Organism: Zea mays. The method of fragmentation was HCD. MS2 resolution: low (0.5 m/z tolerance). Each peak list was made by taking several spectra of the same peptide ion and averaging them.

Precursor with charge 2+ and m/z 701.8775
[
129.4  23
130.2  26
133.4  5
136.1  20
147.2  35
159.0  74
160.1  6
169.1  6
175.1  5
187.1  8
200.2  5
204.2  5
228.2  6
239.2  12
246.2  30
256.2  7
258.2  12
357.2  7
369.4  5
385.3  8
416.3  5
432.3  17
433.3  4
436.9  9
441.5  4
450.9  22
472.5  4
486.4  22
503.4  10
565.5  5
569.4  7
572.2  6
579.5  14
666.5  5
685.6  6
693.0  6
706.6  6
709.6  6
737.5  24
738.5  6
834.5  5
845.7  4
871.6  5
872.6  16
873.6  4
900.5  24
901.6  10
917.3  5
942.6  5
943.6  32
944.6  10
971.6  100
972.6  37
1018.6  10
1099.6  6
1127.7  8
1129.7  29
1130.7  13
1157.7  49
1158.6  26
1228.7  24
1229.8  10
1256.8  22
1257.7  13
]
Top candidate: VREPSPAYAWVK
Estimated probability: 99%
PTMs: none | Elemental formula: C66H99N17O17 | Calculated monoisotopic mass: 1401.7405 Da | Bonds covered: 8 of 11
Peak labels:
971.6  b9
159.0  Imm-W
1157.7  b10
972.6  b9 isotope
147.2  y1
943.6  a9
246.2  y2
1129.7  y10-H2O or a10
130.2  y1-NH3
1158.6  b10 isotope
1228.7  a11
900.5  b8
737.5  y6
486.4  y4-NH3 or b9++
450.9  b8++
1256.8  b11
136.1  Imm-Y
432.3  y3
872.6  a8
579.5  b10++
1257.7  b11 isotope
239.2  b2-NH3
1018.6  y9
503.4  y4
901.6  b8 isotope
385.3  b3
569.4  b5
256.2  b2
357.2  a3
693.0  prec-H2O++
738.5  y6 isotope
834.5  y7
433.3  y3 isotope